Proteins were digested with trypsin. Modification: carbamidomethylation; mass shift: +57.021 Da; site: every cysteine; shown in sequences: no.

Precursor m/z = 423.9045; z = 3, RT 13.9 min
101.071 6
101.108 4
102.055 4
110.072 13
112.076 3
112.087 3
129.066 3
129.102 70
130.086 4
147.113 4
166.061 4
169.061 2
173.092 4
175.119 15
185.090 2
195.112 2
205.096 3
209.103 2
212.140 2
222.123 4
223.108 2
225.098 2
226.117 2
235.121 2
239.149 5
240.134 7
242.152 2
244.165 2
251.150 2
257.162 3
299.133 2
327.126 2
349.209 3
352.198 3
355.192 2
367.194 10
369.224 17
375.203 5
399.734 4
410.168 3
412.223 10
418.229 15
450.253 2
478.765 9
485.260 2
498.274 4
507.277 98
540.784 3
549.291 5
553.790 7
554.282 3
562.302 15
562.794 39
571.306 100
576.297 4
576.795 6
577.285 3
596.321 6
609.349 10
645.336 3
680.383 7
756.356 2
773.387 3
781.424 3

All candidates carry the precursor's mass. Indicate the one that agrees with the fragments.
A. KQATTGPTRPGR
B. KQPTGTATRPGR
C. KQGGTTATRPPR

C, peptide KQGGTTATRPPR. How many b and y ions match? 4 for A, 4 for B and 9 for C.

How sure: 0.99
Assigned peaks: {"y11++": 571.306, "y10++": 507.277, "y11-NH3++": 562.794, "y3": 369.224, "p-NH3+++": 418.229, "y11-H2O++": 562.302, "y1": 175.119, "y5-NH3": 609.349, "y9++": 478.765, "y6-NH3": 680.383, "b2-NH3": 240.134, "immonium Q": 101.071, "b2-H2O": 239.149, "a1": 101.108, "int. TA": 173.092, "y10-H2O++": 498.274, "y7++": 399.734, "immonium R-NH3": 112.087, "y3-NH3": 352.198, "y7-NH3": 781.424, "y6++": 349.209, "b2": 257.162, "y8++": 450.253, "int. PP": 195.112}